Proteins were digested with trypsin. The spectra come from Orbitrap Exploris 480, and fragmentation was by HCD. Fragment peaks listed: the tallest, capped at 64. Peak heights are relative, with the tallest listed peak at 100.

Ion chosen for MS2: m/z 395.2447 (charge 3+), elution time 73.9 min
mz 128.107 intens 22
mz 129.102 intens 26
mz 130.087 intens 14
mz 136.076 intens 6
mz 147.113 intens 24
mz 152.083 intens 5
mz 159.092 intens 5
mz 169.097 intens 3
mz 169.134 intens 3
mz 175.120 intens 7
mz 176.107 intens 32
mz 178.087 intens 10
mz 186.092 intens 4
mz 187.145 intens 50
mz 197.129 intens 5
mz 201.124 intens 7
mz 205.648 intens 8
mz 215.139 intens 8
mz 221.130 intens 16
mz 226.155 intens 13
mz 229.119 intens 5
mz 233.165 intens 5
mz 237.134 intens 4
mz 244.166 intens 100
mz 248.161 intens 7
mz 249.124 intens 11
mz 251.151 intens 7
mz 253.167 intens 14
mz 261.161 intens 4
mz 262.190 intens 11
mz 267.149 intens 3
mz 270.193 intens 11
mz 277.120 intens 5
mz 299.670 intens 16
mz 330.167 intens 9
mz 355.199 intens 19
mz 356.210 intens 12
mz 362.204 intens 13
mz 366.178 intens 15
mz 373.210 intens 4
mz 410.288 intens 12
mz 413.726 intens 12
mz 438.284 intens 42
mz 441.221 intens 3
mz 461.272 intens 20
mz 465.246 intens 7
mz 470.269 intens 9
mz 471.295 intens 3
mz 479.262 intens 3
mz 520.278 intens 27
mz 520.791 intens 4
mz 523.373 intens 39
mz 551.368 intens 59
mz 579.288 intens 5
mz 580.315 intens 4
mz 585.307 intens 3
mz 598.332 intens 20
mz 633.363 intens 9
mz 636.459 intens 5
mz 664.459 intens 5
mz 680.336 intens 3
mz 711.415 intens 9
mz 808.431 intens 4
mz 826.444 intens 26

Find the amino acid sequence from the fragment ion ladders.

Precursor neutral mass is 1182.712 Da (m/z 395.2447, charge state 3+).

y series, C-terminal end first, starting from the mass of water plus a proton (19.018):
y1 147.113: +128.095 = K
y2 244.166: +97.053 = P
y3 373.210: +129.044 = E
y4 520.278: +147.068 = F
y5 633.363: +113.085 = L/I
Whole peptide (MH+) minus the last y ion: 550.36 = residues not identified by this step

b-ion ladder, read starting at the N-terminus, from a single proton (1.007):
b2 270.193: +269.186 = perhaps L/I + R (order unknown)
b4 438.284: +168.091 = perhaps A + P (order unknown)
b5 551.368: +113.084 = L/I
b6 664.459: +113.091 = L/I

Combined: [gap 269.186][gap 168.091]LLFEPK. These steps give only the mass of each gap. I and L are not distinguished.

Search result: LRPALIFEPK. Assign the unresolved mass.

- LR: calculated 269.185, observed 269.186
- PA: calculated 168.090, observed 168.091
Peptide mass: 1182.712 Da (calculated).

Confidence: 0.99
Interpreted peaks:
- y1, 147.113
- y2, 244.166
- y3, 373.210
- y4, 520.278
- y5, 633.363
- b2, 270.193
- b4, 438.284
- b5, 551.368
- b6, 664.459
- y1-H2O, 129.102
- y1-NH3, 130.087
- y2-H2O, 226.155
- y3-H2O, 355.199
- b2-NH3, 253.167
- b3-H2O 2+, 175.120
- a4, 410.288
- a5, 523.373
- a6, 636.459